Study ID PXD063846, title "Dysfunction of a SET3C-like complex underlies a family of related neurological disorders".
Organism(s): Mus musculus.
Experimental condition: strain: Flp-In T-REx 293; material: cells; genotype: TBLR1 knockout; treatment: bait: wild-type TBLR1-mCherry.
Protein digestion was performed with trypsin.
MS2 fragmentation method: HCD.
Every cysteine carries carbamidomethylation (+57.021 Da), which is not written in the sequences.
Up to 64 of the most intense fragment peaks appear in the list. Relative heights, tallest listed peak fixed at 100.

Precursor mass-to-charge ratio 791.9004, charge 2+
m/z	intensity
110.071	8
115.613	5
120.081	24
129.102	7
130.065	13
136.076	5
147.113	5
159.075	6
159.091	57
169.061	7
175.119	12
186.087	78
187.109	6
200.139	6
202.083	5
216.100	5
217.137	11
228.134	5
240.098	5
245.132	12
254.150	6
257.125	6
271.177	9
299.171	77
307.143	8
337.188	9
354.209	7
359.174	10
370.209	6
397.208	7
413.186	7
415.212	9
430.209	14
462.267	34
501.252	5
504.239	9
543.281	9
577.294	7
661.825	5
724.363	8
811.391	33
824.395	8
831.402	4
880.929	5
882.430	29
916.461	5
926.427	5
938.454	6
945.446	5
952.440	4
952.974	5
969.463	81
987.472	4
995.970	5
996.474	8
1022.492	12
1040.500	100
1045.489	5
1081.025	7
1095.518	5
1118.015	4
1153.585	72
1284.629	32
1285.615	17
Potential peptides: {"ANLMLASASFDSTVR": "firm, 99%"}
Formula: C67H111N19O23S
Precursor error: +2.6 ppm
Bonds covered: 11 of 14
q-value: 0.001
Source protein: F-box-like/WD repeat-containing protein TBL1XR1 (Tbl1xr1, Q8BHJ5)
Precursor neutral mass: 1581.786 Da
Order not shown by the fragments: A1-N2, S12-V14
Labelled peaks: y10 = 1040.500; y9 = 969.463; b2 = 186.087; b3 = 299.171; y11 = 1153.585; y4 = 462.267; y7 = 811.391; y12 = 1284.629; y8 = 882.430; imm F = 120.081; b4 = 430.209; y1 = 175.119; y10-H2O = 1022.492; internal-LM = 245.132; internal-LM-CO = 217.137; internal-NLM = 359.174; a3 = 271.177; y6 = 724.363; b2-NH3 = 169.061; y5 = 577.294; b4-NH3 = 413.186; internal-NL-CO = 200.139; internal-AS = 159.075; internal-NL = 228.134; y9-NH3 = 952.440